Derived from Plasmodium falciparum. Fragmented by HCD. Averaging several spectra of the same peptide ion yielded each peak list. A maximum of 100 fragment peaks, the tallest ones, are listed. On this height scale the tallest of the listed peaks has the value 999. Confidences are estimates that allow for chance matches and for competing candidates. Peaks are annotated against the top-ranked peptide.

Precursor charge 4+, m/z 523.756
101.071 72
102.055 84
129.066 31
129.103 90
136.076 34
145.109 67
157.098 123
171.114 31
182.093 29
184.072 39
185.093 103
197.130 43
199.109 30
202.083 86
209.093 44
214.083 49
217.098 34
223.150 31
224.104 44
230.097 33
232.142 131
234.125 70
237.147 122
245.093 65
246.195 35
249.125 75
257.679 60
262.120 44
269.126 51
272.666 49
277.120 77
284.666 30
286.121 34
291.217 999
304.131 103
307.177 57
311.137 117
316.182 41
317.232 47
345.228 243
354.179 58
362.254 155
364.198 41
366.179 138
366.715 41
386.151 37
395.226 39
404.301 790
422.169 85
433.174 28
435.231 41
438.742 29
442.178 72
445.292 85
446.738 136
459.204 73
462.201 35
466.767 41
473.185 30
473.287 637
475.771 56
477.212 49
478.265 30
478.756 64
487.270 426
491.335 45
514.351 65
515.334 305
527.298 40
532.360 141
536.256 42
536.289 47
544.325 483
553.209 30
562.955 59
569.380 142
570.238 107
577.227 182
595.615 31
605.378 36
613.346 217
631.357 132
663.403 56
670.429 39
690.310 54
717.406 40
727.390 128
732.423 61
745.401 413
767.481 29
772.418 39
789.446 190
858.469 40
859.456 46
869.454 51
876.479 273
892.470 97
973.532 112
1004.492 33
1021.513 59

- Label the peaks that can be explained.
  y1 +K(itraq4) 291.217
y2 +L 404.301
y3 +Q 532.360
y4 +M 663.403
y8++ 536.256
b1 +(itraq4)-S 232.142
b2 +I 345.228
b3 +Q 473.287
b4 +A 544.325
b5 +S 631.357
b6 +N 745.401
b7 +F 892.470
b8 +E 1021.513
y3-H2O 514.351
y3-NH3 515.334
y5-H3PO4 732.423
y5-H3PO4++ 366.715
y6-H3PO4 789.446
y6-H3PO4++ 395.226
y7-H3PO4 876.479
y7-H3PO4++ 438.742
y8-H3PO4 973.532
y8-H3PO4++ 487.270
b4-NH3 527.298
b5-H2O 613.346
b6-H2O 727.390
b8-NH3 1004.492
a2 317.232
a3 445.292
a6 717.406
internal-PS-CO 157.098
internal-SN-H2O 184.072
internal-PS 185.093
internal-SN 202.083
internal-NF-CO 234.125
internal-FE-CO 249.125
internal-NF 262.120
internal-FE 277.120
Imm-Q 101.071
Imm-E 102.055
tag ion 145.109

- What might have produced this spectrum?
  {"(itraq4)-SIQASNFEPSGS(ph)MQLK(itraq4)": "98%"}

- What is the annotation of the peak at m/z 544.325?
  Identity of m/z 544.325: b4 - the first 4 residues (SIQA), charge 1+.

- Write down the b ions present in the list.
  b1, b2, b3, b4, b5, b6, b7 and b8.

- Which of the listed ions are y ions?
  y1, y2, y3, y4 and y8.